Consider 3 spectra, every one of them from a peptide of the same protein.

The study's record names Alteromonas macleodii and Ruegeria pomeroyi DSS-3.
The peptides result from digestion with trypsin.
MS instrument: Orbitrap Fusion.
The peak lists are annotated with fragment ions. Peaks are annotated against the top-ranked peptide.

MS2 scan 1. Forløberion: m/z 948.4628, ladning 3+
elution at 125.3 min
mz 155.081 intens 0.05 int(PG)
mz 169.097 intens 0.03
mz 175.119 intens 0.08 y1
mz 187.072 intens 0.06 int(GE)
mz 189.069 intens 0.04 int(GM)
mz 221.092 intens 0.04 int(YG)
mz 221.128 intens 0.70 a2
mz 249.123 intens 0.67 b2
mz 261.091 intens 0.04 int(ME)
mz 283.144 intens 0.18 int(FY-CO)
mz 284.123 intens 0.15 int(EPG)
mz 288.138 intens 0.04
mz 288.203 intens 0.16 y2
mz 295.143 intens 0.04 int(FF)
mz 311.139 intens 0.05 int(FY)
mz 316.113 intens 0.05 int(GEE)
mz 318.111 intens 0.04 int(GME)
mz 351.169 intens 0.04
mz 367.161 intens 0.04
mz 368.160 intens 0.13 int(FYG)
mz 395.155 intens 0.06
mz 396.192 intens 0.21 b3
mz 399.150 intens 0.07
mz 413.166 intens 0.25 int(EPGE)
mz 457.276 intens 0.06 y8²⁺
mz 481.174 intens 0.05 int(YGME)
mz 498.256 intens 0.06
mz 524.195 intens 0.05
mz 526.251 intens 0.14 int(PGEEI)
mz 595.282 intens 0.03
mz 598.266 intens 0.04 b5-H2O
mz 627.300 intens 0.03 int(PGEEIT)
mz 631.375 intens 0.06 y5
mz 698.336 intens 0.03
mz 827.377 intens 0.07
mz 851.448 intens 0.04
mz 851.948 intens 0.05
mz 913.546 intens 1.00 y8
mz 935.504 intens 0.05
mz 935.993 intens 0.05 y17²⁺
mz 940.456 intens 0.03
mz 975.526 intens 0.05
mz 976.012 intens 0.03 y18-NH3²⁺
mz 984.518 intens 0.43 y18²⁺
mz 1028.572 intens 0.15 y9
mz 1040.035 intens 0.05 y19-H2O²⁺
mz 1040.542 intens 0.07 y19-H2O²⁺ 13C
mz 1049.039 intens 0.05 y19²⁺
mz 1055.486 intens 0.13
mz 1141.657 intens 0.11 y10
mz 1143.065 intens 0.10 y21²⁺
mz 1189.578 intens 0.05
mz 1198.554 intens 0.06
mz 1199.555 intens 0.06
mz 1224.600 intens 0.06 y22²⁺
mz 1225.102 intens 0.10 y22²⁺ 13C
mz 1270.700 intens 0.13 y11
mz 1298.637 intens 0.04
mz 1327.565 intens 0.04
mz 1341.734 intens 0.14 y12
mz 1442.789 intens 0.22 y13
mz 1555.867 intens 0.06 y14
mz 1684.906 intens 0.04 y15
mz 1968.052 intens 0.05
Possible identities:
  TFFYGMEPGEEITAEIDPGKTLEIR (prob. 99%)

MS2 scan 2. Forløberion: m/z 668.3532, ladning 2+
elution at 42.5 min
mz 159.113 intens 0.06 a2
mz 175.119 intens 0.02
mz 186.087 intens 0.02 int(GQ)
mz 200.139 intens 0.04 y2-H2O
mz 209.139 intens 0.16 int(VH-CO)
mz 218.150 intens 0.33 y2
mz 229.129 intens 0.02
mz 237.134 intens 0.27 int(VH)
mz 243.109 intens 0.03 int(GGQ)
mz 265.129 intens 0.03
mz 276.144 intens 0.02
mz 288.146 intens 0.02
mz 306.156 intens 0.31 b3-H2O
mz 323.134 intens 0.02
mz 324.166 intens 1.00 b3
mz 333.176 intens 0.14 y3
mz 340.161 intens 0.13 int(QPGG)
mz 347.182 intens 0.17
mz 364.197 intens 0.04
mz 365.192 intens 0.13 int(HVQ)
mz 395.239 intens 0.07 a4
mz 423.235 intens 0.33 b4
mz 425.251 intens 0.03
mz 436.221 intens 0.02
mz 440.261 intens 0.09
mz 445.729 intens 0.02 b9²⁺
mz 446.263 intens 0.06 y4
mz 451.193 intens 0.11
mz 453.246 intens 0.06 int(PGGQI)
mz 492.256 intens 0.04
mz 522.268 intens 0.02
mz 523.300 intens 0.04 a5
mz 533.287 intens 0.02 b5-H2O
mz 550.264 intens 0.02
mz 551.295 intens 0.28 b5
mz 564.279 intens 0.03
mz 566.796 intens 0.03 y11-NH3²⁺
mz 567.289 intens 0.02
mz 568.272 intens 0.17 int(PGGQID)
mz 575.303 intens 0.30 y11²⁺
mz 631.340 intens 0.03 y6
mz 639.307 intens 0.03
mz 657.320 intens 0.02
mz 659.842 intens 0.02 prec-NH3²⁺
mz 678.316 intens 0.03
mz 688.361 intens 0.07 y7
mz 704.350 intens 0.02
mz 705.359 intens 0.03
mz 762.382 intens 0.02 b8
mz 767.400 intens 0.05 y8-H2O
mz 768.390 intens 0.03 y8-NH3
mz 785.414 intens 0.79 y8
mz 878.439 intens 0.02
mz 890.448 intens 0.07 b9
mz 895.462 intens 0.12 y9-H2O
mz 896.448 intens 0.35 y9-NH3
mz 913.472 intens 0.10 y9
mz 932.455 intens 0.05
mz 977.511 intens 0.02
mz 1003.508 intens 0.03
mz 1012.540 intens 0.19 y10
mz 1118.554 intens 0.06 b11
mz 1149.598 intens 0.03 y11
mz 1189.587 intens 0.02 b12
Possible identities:
  SVHVQPGGQIDAK (prob. 99%)

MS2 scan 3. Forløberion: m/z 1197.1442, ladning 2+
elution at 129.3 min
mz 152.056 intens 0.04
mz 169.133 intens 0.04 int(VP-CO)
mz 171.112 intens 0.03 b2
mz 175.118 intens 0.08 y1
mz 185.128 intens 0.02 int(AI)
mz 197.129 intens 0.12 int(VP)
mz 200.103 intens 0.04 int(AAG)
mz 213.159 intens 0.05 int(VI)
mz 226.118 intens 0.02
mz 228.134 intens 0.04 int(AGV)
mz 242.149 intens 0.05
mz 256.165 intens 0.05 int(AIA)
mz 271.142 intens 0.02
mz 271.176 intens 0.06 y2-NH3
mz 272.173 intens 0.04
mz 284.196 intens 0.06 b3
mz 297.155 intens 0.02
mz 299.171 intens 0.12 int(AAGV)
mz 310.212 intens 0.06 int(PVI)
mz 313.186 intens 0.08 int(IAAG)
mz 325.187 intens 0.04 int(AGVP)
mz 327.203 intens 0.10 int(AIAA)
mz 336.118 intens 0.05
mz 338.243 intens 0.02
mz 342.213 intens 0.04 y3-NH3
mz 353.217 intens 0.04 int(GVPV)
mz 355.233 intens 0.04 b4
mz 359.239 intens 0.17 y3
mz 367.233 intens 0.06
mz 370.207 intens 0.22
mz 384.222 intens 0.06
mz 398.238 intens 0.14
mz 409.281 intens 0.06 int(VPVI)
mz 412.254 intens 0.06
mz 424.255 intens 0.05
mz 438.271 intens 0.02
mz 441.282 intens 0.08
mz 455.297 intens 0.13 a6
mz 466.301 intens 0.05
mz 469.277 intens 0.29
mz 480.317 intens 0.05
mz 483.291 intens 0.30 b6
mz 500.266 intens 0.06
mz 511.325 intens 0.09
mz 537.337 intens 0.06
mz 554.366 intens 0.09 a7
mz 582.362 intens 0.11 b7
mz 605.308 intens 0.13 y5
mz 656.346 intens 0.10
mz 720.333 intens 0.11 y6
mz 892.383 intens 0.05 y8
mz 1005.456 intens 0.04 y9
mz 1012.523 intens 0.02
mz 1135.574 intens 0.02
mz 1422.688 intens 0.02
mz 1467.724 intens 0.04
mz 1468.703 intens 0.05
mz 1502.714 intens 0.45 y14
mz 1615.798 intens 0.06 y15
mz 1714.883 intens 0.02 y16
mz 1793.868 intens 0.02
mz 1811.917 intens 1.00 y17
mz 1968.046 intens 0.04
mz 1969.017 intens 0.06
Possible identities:
  VAIAAGVPVIPATEVLGDDMDAIR (prob. 98%)

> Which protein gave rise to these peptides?
Pyruvate carboxylase (pyc, Q5LU87, Ruegeria pomeroyi).

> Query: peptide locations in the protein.
VAIAAGVPVIPATEVLGDDMDAIR (125-148), TFFYGMEPGEEITAEIDPGKTLEIR (1004-1028), SVHVQPGGQIDAK (1126-1138).

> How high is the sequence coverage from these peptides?
The protein has 1145 residues and they cover 62 of them (5%).